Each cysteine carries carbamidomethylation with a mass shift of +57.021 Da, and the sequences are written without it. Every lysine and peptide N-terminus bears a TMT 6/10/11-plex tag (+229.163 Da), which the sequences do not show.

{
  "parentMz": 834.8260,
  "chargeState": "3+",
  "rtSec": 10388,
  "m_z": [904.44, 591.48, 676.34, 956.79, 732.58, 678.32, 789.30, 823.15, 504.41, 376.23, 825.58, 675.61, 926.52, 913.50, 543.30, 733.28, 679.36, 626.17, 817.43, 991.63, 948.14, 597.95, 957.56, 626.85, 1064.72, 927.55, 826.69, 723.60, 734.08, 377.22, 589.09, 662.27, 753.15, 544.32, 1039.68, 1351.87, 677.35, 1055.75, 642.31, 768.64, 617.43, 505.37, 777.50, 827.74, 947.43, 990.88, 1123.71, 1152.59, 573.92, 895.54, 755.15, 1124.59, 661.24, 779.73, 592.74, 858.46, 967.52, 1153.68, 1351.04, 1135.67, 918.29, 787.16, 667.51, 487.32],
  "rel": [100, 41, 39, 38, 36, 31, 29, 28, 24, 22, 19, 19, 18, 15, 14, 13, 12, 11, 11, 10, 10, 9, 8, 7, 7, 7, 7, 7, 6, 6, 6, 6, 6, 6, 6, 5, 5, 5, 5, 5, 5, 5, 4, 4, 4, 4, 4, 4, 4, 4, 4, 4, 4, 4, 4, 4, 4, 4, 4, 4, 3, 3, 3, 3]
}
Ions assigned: 376.23 y1 +K; 504.41 y2 +Q; 591.48 y3 +S; 678.32 y4 +S; 825.58 y5 +F; 926.52 y6 +T; 1039.68 y7 +L; 1152.59 y8 +L; 543.30 b3 +VTL; 913.50 b7; 1123.71 b9 +PL; 597.95 b10 2+ +A; 676.34 b12 2+ +GV; 732.58 b13 2+ +L; 789.30 b14 2+ +L; 956.79 b17 2+ +TFS; 487.32 y2-NH3; 1135.67 y8-NH3; 895.54 b7-H2O; 904.44 b16-H2O 2+; 626.17 b11 2+ or y9 2+; 377.22 y1 isotope; 505.37 y2 isotope; 544.32 b3 isotope; 679.36 y4 isotope; 826.69 y5 isotope; 927.55 y6 isotope; 1153.68 y8 isotope
Proposed peptides:
* VTLPN[Deamidated]GTPLAGVLLTFSSQK 0.90
Elemental formula: C109[13C]8H194N24[15N]2O33; Error: +2.0 ppm; Cleavages seen: 12 of 19; Protein: Nodal modulator 3 (PAPYR_3891, A0ABQ8UQM5); Residues: 841-860; Observed mass: 2501.456 Da; Stretches of unproven order: V1-L3, P4-T7, P8-L9, G11-V12

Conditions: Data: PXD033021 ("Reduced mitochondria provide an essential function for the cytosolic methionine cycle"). The sample was prepared from Paratrimastix pyriformis. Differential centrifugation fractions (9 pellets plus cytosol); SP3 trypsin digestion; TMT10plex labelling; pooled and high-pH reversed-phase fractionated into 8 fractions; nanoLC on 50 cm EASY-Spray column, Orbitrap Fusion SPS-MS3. Recorded for this sample: material: cells; tmt channels: differential centrifugation subcellular fractions (LOPIT). Enzymatic digestion was performed using trypsin. How were the spectra acquired? On Orbitrap Fusion, using CID. Fragments were measured at unit resolution, so match them within 0.5 m/z.